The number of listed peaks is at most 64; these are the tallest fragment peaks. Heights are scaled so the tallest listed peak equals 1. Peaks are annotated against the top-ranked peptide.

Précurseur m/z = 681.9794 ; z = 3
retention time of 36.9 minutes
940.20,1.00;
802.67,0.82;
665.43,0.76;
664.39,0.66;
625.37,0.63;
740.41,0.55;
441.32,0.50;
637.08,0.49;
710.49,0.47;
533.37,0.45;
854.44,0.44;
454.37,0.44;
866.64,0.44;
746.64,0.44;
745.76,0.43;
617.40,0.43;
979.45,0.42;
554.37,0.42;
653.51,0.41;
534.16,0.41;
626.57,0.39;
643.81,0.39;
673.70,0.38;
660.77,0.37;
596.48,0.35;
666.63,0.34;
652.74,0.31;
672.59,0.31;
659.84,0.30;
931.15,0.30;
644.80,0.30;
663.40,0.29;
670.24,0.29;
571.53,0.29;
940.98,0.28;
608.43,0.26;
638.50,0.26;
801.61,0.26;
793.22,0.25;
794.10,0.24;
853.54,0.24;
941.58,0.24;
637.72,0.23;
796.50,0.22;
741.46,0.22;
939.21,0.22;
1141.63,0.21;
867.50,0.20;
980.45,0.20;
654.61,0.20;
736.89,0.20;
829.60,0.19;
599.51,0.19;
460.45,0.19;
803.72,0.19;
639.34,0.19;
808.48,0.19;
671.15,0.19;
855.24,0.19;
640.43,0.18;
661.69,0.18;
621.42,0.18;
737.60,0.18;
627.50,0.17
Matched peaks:
y3 +KM[Oxidation]F 441.32
y4 +I 554.37
y5 +A 625.37
y6 +D 740.41
y7 +L 853.54
y9²⁺ +PD 533.37
y14²⁺ 829.60
b9 979.45
b11²⁺ +PD 596.48
b12²⁺ +L 652.74
b13²⁺ +D 710.49
b14²⁺ +A 745.76
b15²⁺ +I 802.67
b16²⁺ +K 866.64
b17²⁺ +M[Oxidation] 940.20
b14-H2O²⁺ 736.89
y17³⁺ or b12-H2O²⁺ 643.81
y6 M+1 741.46
b9 M+1 980.45
Candidate: N[Deamidated]GTLDHPDQPDLDAIKM[Oxidation]F
Conf.: 95%
PTMs: deamidation on N1 and oxidation on M17 | Formula: C88H134N22O32S | Calculated mass: 2042.9255 Da | Intensity explained: 38% | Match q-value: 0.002 | Protein match: CUGBP Elav-like family member 1 (CELF1, Q92879) | Measured neutral mass: 2042.916 Da

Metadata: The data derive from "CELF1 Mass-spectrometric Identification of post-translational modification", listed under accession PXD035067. Sample species: Homo sapiens. Proteins were digested with chymotrypsin. Instrument and fragmentation method: Orbitrap Fusion Lumos, CID. Expect fragment mass errors of up to 0.5 m/z.